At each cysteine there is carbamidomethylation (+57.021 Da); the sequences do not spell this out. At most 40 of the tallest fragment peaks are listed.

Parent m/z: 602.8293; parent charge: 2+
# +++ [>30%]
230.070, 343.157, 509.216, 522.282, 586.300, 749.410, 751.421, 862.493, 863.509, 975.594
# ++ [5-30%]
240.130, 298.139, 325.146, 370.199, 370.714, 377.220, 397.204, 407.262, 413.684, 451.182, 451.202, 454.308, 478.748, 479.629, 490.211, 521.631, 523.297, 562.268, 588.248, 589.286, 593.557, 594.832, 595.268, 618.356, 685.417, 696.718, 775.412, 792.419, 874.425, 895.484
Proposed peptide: NDLINIDLFK
Chance of being right: 0.50
Other possibilities: NDLINIDIFK, probability 0.50
Mass alone cannot separate the I and L versions.
Precursor neutral mass: 1203.644 Da
Explained peaks for the leading candidate: 325.146 = b3-H2O | 343.157 = b3 | 407.262 = y3 | 522.282 = y4 | 749.410 = y6 | 862.493 = y7

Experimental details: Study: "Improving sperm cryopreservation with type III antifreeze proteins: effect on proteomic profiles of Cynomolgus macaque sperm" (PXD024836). Conditions of this sample: organism: Macaca fascicularis; material: sperm. Digestion was done with trypsin. For these measurements the instrument was timsTOF Pro.